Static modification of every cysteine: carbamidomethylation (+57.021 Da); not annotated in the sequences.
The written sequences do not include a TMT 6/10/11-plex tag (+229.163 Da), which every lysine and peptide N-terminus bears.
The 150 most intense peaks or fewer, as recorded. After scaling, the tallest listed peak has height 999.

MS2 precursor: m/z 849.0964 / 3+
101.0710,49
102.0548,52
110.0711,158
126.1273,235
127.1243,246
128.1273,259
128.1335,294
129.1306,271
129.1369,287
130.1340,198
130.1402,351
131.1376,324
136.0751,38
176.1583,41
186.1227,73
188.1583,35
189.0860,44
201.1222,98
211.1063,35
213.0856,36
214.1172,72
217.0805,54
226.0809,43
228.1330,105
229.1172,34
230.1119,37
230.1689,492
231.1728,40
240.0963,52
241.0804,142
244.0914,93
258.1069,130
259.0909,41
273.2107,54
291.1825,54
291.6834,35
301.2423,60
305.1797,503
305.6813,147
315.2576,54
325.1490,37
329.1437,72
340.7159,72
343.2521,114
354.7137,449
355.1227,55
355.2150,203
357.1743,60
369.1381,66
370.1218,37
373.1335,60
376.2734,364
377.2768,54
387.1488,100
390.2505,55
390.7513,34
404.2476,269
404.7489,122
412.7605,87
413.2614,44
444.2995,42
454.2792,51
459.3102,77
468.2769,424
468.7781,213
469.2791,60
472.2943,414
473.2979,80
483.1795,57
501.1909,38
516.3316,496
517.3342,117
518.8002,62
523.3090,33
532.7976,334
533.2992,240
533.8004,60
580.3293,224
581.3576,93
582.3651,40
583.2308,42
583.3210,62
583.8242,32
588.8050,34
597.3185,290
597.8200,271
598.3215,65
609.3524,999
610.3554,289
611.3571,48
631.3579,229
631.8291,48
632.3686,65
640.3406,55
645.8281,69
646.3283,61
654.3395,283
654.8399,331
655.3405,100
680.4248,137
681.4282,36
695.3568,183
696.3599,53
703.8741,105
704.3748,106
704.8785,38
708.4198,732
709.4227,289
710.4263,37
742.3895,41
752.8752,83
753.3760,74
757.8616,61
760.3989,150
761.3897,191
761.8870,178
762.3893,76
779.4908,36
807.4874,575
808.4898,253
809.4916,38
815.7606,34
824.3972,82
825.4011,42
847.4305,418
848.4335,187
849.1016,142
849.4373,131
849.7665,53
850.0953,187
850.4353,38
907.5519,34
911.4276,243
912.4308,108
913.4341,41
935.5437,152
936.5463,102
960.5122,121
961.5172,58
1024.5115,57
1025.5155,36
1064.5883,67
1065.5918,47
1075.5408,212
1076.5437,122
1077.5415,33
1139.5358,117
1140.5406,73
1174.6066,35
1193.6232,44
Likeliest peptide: LEHVVQEENVDISEDGM[+15.9949]K, very strong, 99%
Molecular formula: C102[13C]8H179N25[15N]2O39S; Calculated mass: 2544.2783 Da; Mass error: -4.3 ppm; Explained intensity: 92%; Protein match: Replication factor C subunit 5 (Rfc5, Q9D0F6); Organism: Mus musculus; Measured neutral mass: 2544.267 Da
Peak labels:
609.3524  b3
708.4198  b4
807.4874  b5
305.1797  b3^2+
516.3316  y3-64
230.1689  tag ion
354.7137  b4^2+
468.2769  b6^2+
847.4305  y6-64
472.2943  b2
376.2734  y1
130.1402  tag reporter
532.7976  b7^2+
654.8399  b9^2+ isotope
131.1376  tag reporter
128.1335  tag reporter
597.3185  b8^2+
610.3554  b3 isotope
709.4227  b4 isotope
129.1369  tag reporter
654.3395  b9^2+
129.1306  tag reporter
597.8200  b8^2+ isotope
404.2476  b5^2+
128.1273  tag reporter
808.4898  b5 isotope
127.1243  tag reporter
911.4276  y6
533.2992  b7^2+ isotope
126.1273  tag reporter
631.3579  y4-64
580.3293  y3
468.7781  b6^2+ isotope
1075.5408  y8-64
355.2150  b4^2+ isotope
130.1340  tag reporter
761.3897  b11^2+
848.4335  y6-64 isotope
695.3568  y4
761.8870  b11^2+ isotope
110.0711  H immonium
935.5437  b6
760.3989  y5-64
305.6813  b3^2+ isotope
241.0804  internal-EE-18
680.4248  a4
849.4373  y6-64 2nd isotope
258.1069  internal-QE
1076.5437  y8-64 isotope
404.7489  b5^2+ isotope
960.5122  y7-64
517.3342  y3-64 isotope
1139.5358  y8
343.2521  b1
912.4308  y6 isotope
704.3748  b10^2+ isotope
703.8741  b10^2+
228.1330  internal-VQ
936.5463  b6 isotope
387.1488  internal-QEE
655.3405  b9^2+ 2nd isotope
201.1222  internal-IS
581.3576  a3
244.0914  internal-EN
752.8752  b11-17^2+
824.3972  y5
473.2979  b2 isotope
459.3102  y2-64
762.3893  b11^2+ 2nd isotope
753.3760  b11-17^2+ isotope
186.1227  internal-NV-28
1140.5406  y8 isotope
214.1172  internal-NV
329.1437  internal-NVD
645.8281  b9-17^2+
1064.5883  b7
369.1381  internal-QEE-18
598.3215  b8^2+ 2nd isotope
646.3283  b9-17^2+ isotope
533.8004  b7^2+ 2nd isotope
373.1335  internal-EEN
469.2791  b6^2+ 2nd isotope
357.1743  internal-VQE
961.5172  y7-64 isotope
1024.5115  y7
355.1227  internal-EEN-18
377.2768  y1 isotope
217.0805  internal-SE
315.2576  a1
696.3599  y4 isotope
102.0548  E immonium
240.0963  internal-QE-18
454.2792  b2-18
101.0710  Q immonium
611.3571  b3 2nd isotope
1065.5918  b7 isotope
1193.6232  b8
189.0860  internal-SE-28
226.0809  internal-EN-18
444.2995  a2
825.4011  y5 isotope
259.0909  internal-EE
913.4341  y6 2nd isotope
582.3651  a3 isotope
231.1728  tag ion isotope
501.1909  internal-QEEN
704.8785  b10^2+ 2nd isotope
809.4916  b5 2nd isotope
850.4353  y6-64 3rd isotope
230.1119  internal-QE-28
710.4263  b4 2nd isotope
1025.5155  y7 isotope
779.4908  a5
681.4282  a4 isotope
1174.6066  y9-64
229.1172  internal-DI
588.8050  b8-17^2+
907.5519  a6
523.3090  y2
1077.5415  y8-64 2nd isotope

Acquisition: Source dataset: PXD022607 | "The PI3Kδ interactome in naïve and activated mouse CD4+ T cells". The sample material stems from Mus musculus. The peptides result from digestion with trypsin. Tandem mass spectra were obtained on Q Exactive Plus by means of HCD fragmentation.